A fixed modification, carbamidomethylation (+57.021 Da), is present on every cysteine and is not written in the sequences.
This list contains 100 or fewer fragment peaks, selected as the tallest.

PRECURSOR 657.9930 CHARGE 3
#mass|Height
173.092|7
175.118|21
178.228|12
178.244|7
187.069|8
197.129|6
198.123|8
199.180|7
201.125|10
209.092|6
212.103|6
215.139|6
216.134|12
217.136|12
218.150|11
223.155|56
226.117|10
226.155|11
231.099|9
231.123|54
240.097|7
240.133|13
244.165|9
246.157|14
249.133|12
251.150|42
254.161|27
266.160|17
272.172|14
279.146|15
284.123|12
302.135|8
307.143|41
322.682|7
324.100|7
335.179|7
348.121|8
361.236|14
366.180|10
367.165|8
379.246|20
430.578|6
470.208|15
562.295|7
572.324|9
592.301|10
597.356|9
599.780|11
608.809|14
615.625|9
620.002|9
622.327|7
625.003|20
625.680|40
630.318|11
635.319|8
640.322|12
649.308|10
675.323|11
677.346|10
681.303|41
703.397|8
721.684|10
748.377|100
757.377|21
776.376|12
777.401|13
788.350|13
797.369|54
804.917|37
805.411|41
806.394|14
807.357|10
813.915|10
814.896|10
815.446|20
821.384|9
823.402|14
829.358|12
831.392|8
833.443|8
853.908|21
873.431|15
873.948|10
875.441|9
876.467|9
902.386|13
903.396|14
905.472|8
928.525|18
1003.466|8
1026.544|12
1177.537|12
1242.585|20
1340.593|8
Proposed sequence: KHIPRPPQLGS[Phospho]PNYCK - 90%
Elemental formula: C84H135N26O25PS; Calculated monoisotopic mass: 1970.9550 Da; Intensity explained: 27%; Neutral mass: 1970.957 Da; Order not fixed by the main ion series: K1-H2, P4-S11, P12-N13, C15-K16
Explained peaks: {"249.133": "b2-17", "266.160": "b2", "307.143": "y2", "361.236": "b3-18", "379.246": "b3", "470.208": "y3", "597.356": "b11-98(2+)", "681.303": "y5", "748.377": "y13-98(2+)", "797.369": "y13(2+)", "804.917": "y14-98(2+)", "853.908": "y14(2+)", "1242.585": "y11-98"}

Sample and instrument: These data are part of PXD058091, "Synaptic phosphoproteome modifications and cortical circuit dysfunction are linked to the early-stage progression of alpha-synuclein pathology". Sampled organism(s): Mus musculus. Sample conditions: strain: C57; material: sensorimotor cortex homogenate; treatment: alpha-synuclein preformed fibrils; time: 3 months post-injection; extract: phosphopeptide enrichment (PolyMAC). The digest was prepared with trypsin. MS/MS on Orbitrap Fusion Lumos, fragmentation by HCD.